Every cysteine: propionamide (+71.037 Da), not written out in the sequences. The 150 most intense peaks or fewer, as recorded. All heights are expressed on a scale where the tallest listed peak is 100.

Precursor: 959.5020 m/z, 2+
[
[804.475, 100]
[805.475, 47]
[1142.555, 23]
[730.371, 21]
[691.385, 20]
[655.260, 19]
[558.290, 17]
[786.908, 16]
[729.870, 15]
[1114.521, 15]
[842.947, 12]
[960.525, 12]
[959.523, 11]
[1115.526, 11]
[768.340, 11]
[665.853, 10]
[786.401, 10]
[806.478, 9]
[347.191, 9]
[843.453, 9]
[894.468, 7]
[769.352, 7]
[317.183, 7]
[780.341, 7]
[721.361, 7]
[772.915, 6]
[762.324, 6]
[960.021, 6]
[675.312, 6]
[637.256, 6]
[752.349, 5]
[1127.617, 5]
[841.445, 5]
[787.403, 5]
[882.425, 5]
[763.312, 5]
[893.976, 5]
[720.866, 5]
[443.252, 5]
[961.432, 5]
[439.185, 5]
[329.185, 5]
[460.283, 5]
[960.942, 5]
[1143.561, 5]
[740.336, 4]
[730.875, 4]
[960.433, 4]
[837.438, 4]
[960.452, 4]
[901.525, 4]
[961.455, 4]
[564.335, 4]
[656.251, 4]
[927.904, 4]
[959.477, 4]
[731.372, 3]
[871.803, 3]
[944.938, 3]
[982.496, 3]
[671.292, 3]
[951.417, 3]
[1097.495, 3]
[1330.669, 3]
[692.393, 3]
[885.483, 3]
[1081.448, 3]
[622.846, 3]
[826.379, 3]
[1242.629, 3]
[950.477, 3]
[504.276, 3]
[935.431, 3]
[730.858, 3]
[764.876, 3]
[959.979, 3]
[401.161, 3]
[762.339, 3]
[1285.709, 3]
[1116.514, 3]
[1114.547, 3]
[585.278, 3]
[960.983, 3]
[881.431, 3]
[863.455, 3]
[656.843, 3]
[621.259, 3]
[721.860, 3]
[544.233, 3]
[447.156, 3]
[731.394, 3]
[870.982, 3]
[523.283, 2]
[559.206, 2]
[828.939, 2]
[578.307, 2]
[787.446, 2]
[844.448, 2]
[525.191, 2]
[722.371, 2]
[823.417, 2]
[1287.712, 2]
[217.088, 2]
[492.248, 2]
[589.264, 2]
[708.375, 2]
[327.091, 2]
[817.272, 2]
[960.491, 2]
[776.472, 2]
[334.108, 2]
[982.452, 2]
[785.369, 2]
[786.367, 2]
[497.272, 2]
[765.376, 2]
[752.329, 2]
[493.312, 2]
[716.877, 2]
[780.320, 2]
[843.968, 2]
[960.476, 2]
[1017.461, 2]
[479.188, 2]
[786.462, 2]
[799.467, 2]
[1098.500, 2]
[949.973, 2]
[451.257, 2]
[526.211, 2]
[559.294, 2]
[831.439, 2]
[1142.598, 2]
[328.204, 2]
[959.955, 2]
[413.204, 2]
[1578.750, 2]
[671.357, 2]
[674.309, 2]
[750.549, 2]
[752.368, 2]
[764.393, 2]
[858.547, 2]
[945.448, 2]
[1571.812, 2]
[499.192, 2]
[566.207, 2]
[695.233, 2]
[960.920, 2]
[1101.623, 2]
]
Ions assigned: 347.191 y3 | 460.283 y4 | 1017.461 y9 | 1114.521 y10 | 691.385 b6 | 804.475 b7 | 901.525 b8 | 451.257 b8²⁺ | 1127.617 b10 | 1242.629 b11 | 729.870 b13²⁺ | 1571.812 b14 | 786.401 b14²⁺ | 842.947 b15²⁺ | 329.185 y3-H2O | 443.252 y4-NH3 | 1097.495 y10-NH3 | 786.462 b7-H2O | 787.446 b7-NH3 | 720.866 b13-H2O²⁺ | 721.361 b13-NH3²⁺ | 776.472 a7 | 950.477 precursor-H2O²⁺ | 526.211 int. PPEDS | 692.393 b6 M+1 | 721.860 b13-NH3²⁺ M+1 | 730.371 b13²⁺ M+1 | 730.875 b13²⁺ M+2 | 731.372 b13²⁺ M+3 | 786.908 b14²⁺ M+1 | 787.403 b14²⁺ M+2 | 805.475 b7 M+1 | 806.478 b7 M+2 | 843.453 b15²⁺ M+1 | 1098.500 y10-NH3 M+1 | 1115.526 y10 M+1
Proposed sequence: LIQHAQIPPEDSEIITN
Certainty: high
Mods: none | Theoretical neutral mass: 1916.9844 Da | Precursor error: +2.7 ppm | Matched intensity: 46% | Bonds covered: 8 of 16 | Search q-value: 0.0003 | From protein: Syntaxin-binding protein 1 (STXBP1, P61764) | Residues: 426-442 | Measured neutral mass: 1916.989 Da | Residues the ladder does not order: L1-Q6, P9-E10, S12-E13, T16-N17

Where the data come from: Sample source (organism): Homo sapiens. Protease used: trypsin. Instrument used: timsTOF Pro.